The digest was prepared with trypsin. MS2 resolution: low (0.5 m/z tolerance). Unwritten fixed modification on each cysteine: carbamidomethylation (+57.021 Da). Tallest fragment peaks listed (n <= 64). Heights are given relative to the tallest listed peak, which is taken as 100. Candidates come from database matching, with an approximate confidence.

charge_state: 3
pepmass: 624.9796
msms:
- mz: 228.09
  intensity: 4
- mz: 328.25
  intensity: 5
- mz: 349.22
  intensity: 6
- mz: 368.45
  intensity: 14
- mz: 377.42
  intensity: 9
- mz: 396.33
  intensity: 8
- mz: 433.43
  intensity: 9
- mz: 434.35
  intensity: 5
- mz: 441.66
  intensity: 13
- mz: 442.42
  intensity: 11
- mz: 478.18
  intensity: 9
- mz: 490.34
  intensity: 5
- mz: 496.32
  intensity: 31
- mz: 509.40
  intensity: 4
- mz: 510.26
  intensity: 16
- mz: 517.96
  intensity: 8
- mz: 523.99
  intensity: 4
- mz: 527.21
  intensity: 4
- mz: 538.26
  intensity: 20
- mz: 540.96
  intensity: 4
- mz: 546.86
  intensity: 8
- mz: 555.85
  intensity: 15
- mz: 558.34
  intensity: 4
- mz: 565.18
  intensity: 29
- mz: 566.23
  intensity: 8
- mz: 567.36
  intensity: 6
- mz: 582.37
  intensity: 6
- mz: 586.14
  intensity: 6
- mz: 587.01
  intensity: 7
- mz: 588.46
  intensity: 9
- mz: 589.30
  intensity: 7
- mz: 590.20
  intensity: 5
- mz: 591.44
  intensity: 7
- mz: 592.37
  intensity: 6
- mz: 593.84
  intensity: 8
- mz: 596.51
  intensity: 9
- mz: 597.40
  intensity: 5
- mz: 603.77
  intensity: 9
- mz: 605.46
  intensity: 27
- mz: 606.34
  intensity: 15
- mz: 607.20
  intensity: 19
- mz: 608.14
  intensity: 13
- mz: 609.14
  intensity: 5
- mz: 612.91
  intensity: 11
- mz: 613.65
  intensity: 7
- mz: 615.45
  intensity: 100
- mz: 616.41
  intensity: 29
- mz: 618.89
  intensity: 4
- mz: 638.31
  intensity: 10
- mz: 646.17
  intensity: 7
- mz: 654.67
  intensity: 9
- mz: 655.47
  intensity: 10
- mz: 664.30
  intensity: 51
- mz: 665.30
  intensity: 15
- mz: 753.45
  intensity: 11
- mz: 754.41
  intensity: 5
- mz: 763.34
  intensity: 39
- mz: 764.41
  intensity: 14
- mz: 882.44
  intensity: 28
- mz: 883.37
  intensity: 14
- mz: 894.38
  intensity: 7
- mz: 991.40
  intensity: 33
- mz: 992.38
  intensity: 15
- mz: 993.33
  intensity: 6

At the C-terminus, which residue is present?
Arginine (R)

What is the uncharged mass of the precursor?
Taking the proton mass 1.00728 off the m/z and then multiplying by 3 gives 1871.917 Da.

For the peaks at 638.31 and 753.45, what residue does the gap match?
Subtraction gives 115.14, which matches the residue mass of aspartate (D) (115.03).

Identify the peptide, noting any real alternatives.
- RAPANKDEPMVVSESSR 99%

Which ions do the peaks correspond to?
mz,ion
664.30,y6+
763.34,y7+
991.40,y9+
496.32,y9++
565.18,y5+
882.44,b8+
605.46,b11++
510.26,b5+
665.30,y6+ iso1
992.38,y9+ iso1
555.85,b10++
883.37,b8+ iso1
764.41,y7+ iso1
441.66,b8++
753.45,b7+
638.31,b6+
478.18,y4+
377.42,b7++
654.67,b12++
596.51,b11-H2O++
566.23,y5+ iso1
546.86,b10-H2O++
396.33,b4+
894.38,y8+
349.22,y3+
490.34,b9++
754.41,b7+ iso1
228.09,b2+

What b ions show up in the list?
b2, b4, b5, b6, b7, b8, b9, b10, b11 and b12.

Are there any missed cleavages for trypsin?
2: after R1 and K6.

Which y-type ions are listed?
y3, y4, y5, y6, y7, y8 and y9.